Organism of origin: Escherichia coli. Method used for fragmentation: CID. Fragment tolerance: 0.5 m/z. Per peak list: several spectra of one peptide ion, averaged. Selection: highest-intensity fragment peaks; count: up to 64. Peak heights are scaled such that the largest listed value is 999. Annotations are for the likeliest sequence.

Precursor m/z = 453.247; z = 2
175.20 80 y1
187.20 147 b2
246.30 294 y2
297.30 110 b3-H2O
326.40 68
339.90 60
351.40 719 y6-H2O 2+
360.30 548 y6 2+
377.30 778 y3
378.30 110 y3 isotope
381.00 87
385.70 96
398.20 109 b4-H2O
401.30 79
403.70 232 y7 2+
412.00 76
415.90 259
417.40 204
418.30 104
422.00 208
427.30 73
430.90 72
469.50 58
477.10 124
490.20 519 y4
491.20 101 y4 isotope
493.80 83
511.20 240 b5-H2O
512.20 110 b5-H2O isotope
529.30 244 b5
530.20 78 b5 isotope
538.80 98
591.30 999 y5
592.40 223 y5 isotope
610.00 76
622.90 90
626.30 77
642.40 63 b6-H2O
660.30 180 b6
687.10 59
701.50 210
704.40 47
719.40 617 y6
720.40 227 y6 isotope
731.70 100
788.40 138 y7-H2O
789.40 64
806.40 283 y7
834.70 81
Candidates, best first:
1) VSQTLMAR 99%
Modified residues: none
Elemental formula: C37H68N12O12S
Theoretical neutral mass: 904.4800 Da
Matched intensity: 74%
Cleavages seen: 7 of 7
Taxon: Escherichia coli
Residues the ladder does not order: none